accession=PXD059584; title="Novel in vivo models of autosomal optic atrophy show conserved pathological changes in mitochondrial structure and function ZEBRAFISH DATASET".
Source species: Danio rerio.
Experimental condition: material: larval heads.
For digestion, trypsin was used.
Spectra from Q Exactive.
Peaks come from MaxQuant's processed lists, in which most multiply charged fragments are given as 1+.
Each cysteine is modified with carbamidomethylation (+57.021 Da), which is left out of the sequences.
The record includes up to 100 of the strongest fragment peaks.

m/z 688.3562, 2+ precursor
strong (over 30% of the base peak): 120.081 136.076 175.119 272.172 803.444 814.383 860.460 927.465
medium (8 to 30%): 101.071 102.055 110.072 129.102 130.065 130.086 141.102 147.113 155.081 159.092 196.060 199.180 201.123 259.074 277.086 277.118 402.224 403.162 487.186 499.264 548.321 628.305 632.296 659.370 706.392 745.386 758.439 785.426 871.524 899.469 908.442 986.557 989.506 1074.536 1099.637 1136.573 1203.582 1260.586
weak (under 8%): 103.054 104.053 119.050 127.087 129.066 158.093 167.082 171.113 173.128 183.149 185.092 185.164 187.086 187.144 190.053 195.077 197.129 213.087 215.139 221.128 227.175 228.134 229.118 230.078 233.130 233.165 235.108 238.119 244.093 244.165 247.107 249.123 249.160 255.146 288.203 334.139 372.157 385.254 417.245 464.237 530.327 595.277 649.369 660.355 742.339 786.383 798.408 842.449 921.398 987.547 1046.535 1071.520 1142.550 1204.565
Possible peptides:
1. EM[Oxidation]LDLVELEIR | probable
Formula: C59H102N14O21S
Calculated mass: 1374.7065 Da
Precursor error: -6.3 ppm
Bond coverage: 9 of 10
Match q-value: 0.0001
From protein: Elongation factor Tu (tufm, Q5BJ17)
Residues: 185-195
Taxon: Danio rerio
Measured neutral mass: 1374.698 Da
Stretches of unproven order: E1-M2
Fragment annotation: 102.055 is a1, 104.053 is imm M, 158.093 is y1-17, 175.119 is y1, 213.087 is b2-64, 259.074 is b2-18, 277.086 is b2, 288.203 is y2, 372.157 is b3-18, 417.245 is y3, 487.186 is b4-18, 530.327 is y4, 659.370 is y5, 758.439 is y6, 871.524 is y7, 986.557 is y8, 1099.637 is y9